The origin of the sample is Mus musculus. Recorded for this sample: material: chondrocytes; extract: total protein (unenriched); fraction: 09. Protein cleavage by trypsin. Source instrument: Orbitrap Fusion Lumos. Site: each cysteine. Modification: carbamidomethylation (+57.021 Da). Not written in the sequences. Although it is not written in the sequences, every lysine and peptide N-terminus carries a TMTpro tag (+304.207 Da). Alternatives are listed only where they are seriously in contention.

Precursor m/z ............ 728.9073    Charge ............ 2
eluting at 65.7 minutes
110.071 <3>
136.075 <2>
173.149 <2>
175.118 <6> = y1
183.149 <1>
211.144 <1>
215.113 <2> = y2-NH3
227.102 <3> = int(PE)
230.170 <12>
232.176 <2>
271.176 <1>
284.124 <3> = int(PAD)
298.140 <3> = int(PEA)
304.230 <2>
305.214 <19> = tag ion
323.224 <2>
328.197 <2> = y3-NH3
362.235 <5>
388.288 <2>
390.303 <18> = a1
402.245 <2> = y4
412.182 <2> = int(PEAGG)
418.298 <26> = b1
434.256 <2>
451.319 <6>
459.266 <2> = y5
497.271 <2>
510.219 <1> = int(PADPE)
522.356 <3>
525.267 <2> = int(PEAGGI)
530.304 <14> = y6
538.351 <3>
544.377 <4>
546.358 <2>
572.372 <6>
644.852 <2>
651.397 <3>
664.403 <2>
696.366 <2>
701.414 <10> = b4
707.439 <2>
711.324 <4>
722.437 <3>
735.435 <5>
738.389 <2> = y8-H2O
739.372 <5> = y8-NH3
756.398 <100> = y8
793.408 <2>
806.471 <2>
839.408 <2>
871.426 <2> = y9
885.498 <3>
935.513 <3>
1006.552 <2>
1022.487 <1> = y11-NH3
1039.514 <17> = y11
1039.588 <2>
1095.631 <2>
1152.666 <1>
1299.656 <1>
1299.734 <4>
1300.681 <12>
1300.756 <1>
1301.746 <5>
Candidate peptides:
1. IPADPEAGGIGR (confidence 99%)
Mods: only the fixed ones
Chemical formula: C57[13C]7H106N16[15N]2O20
Monoisotopic mass: 1455.8006 Da
Mass error: -0.4 ppm
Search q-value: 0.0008
Source protein: DDB1- and CUL4-associated factor 5 (Dcaf5, Q80T85)
Observed mass: 1455.800 Da